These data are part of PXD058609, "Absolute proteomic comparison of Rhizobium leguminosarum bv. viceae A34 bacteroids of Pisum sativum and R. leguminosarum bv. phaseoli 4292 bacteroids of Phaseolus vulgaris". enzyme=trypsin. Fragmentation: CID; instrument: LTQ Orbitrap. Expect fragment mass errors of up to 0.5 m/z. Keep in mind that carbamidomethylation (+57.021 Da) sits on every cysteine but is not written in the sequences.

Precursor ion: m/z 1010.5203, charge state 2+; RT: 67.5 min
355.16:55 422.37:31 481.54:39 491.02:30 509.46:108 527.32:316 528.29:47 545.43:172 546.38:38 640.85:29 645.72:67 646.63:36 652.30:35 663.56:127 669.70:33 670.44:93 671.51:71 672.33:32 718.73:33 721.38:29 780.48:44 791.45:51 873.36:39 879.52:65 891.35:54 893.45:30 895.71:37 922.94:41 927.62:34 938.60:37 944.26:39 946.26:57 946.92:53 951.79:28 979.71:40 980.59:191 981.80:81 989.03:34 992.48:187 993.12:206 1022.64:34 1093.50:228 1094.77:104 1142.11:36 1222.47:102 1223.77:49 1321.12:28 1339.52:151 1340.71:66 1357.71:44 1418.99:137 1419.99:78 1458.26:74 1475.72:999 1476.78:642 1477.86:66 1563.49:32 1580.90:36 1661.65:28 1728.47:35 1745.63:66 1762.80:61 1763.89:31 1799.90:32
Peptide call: EKTADGPVEITTDQLFAGK (very high, 99%)
PTMs: none
Formula: C88H142N22O32
Error: +4.9 ppm
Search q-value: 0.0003
Observed mass: 2019.026 Da
Marked peaks:
1475.72	y14
1476.78	y14+i
527.32	b5-18
1093.50	y10
980.59	y9
545.43	b5
1339.52	b13-18
1418.99	y13
663.56	y6
1222.47	y11
670.44	b13-18(2+)
1419.99	y13+i
879.52	y8
1762.80	y17
946.26	y18(2+)
1357.71	b13
780.48	b8-18
546.38	b5+i
1580.90	b15-18
927.62	b9
1022.64	b10-18
1799.90	b17-17
1763.89	y17+i
422.37	y4
491.02	y9(2+)